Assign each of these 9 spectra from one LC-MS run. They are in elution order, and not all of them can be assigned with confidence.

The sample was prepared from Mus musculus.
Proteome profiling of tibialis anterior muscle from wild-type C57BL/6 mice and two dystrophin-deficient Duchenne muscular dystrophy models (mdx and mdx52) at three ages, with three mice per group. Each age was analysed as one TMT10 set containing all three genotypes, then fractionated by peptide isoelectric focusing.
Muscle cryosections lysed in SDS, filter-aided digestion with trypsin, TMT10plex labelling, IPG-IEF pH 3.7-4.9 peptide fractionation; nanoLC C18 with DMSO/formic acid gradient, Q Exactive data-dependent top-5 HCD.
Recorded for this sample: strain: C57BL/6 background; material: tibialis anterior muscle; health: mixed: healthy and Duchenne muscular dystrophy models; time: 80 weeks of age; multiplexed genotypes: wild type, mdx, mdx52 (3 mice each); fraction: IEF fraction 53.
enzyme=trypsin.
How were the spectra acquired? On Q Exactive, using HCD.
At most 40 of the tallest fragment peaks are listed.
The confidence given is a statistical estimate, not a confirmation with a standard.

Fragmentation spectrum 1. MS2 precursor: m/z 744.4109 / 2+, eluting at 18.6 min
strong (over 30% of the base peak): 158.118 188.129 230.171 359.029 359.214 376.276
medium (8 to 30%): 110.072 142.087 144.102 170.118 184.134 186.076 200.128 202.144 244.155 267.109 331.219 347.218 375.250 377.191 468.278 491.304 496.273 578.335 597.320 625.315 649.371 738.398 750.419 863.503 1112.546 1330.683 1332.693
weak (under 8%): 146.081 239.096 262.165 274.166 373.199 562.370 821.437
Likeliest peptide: (+229.16)-EHELTASDK(+229.16) (almost certain, 99%)
Explained peaks: H immonium 110.072, cleaved tag 230.171, a1 331.219, b1 359.214, y1 376.276, a2 468.278, y2 491.304, b2 496.273, y3 578.335, a3 597.320, b3 625.315, y4 649.371, b4 738.398, y5 750.419, b5-H2O 821.437, y6 863.503, b8 1112.546

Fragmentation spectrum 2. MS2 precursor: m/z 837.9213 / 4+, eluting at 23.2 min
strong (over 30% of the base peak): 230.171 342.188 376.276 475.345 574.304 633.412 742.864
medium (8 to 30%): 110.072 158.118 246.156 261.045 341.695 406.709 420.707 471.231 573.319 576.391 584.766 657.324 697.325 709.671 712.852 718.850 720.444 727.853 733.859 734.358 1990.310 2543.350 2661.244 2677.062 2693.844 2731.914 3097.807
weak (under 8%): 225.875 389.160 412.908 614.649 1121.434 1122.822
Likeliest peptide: (+229.16)-TQN(+0.98)HETPGK(+229.16)ENC(+57.02)NSSIEENSGTVK(+229.16) (about even, 60%); else (+229.16)-TQ(+0.98)NHETPGK(+229.16)ENC(+57.02)NSSIEENSGTVK(+229.16) (less likely, 25%)
The site of the modification is ambiguous.
Explained peaks (best match): H immonium 110.072, cleaved tag 230.171, y1 376.276, b5++ 420.707, b6++ 471.231, y2 475.345, b3 574.304, y3 576.391, y4 633.412, b13+++ 657.324, y5 720.444

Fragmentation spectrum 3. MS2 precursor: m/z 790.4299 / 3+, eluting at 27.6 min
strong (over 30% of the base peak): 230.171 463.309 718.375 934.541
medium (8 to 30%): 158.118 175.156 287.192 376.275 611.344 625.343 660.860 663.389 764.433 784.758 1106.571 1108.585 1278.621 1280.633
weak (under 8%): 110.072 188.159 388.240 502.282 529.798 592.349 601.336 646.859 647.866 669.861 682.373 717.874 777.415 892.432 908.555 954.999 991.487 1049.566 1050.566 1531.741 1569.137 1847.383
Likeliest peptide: (+229.16)-GTGGSESSK(+229.16)AN(+0.98)GLTAESK(+229.16) (highly likely, 90%)
Explained peaks: cleaved tag 230.171, b1 287.192, y1 376.275, b2 388.240, y2 463.309, b4 502.282, y3 592.349, b9++ 625.343, b10++ 660.860, y4 663.389, b11++ 718.375, y5 764.433, precursor-NH3+++ 784.758, b8 892.432, y7 934.541, y8 1049.566, y8 isotope 1050.566

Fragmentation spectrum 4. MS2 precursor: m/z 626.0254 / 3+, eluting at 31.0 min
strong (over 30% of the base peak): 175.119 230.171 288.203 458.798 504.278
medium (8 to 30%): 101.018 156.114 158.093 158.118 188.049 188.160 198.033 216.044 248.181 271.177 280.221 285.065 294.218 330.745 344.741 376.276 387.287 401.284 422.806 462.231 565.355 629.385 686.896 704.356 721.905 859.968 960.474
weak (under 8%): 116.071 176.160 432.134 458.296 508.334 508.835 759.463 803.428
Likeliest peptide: (+229.16)-K(+229.16)TLDVNQDSELR (almost certain, 99%)
Explained peaks: y1-NH3 158.093, y1 175.119, cleaved tag 230.171, y2-NH3 271.177, y2 288.203, b1++ 294.218, b2++ 344.741, b3++ 401.284, b4++ 458.798, y4 504.278, b5++ 508.334, b5++ isotope 508.835, b6++ 565.355, b7++ 629.385, b8++ 686.896, b9-NH3++ 721.905, y8 960.474

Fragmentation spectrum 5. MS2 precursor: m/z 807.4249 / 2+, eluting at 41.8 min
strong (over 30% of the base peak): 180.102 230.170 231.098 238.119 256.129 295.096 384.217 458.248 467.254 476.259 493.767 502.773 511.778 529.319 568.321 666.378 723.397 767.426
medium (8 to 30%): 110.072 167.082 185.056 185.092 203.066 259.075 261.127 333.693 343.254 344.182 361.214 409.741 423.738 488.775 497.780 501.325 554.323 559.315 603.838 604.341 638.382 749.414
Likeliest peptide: (+229.16)-IGEHTPSALAIM(+15.99)E (almost certain, 99%)
Explained peaks: H immonium 110.072, int(PS-H2O) 167.082, int(PS) 185.092, cleaved tag 230.170, y2-CH4SO 231.098, int(PSA-H2O) 238.119, int(PSA) 256.129, int(IM(+15.99)) 261.127, y2 295.096, b1 343.254, y3-CH4SO 344.182, b6-H2O++ 423.738, b7-H2O++ 467.254, b7++ 476.259, a3 501.325, b8-H2O++ 502.773, b8++ 511.778, b3 529.319, b9-H2O++ 559.315, b9++ 568.321, b10++ 603.838, b10++ isotope 604.341, a4 638.382, b4 666.378, b5-H2O 749.414, b5 767.426

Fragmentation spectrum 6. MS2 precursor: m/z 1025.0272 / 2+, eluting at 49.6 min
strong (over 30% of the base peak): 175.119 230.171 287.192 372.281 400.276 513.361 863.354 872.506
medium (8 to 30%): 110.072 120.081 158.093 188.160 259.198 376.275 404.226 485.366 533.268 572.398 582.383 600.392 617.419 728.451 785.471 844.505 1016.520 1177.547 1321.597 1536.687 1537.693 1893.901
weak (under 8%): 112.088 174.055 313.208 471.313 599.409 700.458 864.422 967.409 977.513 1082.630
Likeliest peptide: (+229.16)-GLLSQGSPLSW(+31.99)EETQR (highly likely, 85%)
Explained peaks: R-NH3 immonium 112.088, y1-NH3 158.093, y1 175.119, cleaved tag 230.171, a1 259.198, b1 287.192, a2 372.281, b2 400.276, y3 404.226, a3 485.366, b3 513.361, y4 533.268, a4 572.398, b4-H2O 582.383, b4 600.392, a5 700.458, b5 728.451, b6 785.471, a7 844.505, y6-NH3 863.354, b7 872.506, y7 967.409, precursor-NH3++ 1016.520, y9 1177.547, y11 1321.597, y13 1536.687, y13 isotope 1537.693

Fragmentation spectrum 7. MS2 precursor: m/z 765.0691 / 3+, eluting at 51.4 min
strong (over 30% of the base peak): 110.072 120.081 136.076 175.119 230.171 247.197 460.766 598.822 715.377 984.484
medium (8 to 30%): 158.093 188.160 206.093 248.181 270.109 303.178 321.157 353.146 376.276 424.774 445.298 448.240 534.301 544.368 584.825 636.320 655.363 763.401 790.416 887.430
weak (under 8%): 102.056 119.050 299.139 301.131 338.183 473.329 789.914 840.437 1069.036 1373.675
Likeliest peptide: (+229.16)-W(+31.99)K(+229.16)DFELPGDTLYYR (highly likely, 90%)
Explained peaks: E immonium 102.056, F immonium 120.081, Y immonium 136.076, y1-NH3 158.093, y1 175.119, cleaved tag 230.171, int(PGD) 270.109, y2-NH3 321.157, y2 338.183, b1 448.240, b3++ 460.766, b4++ 534.301, b5++ 598.822, b6++ 655.363, y5 715.377, b9++ 789.914, b10++ 840.437, y7 887.430, y8 984.484, y11 1373.675

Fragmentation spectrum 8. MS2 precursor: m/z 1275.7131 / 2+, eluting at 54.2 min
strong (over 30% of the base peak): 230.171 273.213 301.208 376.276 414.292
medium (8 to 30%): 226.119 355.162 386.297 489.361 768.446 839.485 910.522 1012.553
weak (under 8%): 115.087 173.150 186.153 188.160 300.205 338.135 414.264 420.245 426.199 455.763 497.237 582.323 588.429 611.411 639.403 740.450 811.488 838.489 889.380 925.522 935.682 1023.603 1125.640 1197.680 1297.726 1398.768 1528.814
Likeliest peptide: (+229.16)-ALPQEAAIETTAISSSM(+31.99)VIK(+229.16) (highly likely, 90%)
Explained peaks: int(PQ) 226.119, cleaved tag 230.171, a1 273.213, b1 301.208, int(PQE) 355.162, y1 376.276, a2 386.297, b2 414.292, int(PQEA) 426.199, y2 489.361, int(PQEAA) 497.237, y3 588.429, a4 611.411, b4 639.403, a5 740.450, b5 768.446, a6 811.488, y5 838.489, b6 839.485, b7 910.522, y6 925.522, y7 1012.553, b8 1023.603, y8 1125.640, y10 1297.726, y11 1398.768

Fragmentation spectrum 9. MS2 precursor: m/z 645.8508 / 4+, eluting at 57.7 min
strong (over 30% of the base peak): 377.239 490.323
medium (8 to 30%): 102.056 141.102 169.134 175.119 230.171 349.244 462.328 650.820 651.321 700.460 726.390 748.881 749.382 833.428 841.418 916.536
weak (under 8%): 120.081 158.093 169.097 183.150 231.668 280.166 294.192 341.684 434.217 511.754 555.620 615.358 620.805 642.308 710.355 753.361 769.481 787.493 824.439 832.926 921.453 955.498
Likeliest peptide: (+229.16)-FIPLSEPAPVPPIPNEQQLAR and a potassium ion in place of a proton (+37.956 Da), position not fixed by the fragments (about even, 40%)
Explained peaks: E immonium 102.056, F immonium 120.081, int(PA-CO) 141.102, y1-NH3 158.093, int(PA) 169.097, y1 175.119, cleaved tag 230.171, a1 349.244, b1 377.239, a2 462.328, b2 490.323, y5 615.358, y11-NH3++ 642.308, y11++ 650.820, y11++ isotope 651.321, b4 700.460, y13++ 748.881, y13++ isotope 749.382, b5-H2O 769.481, b5 787.493, y15++ 832.926, y15++ isotope 833.428, b6 916.536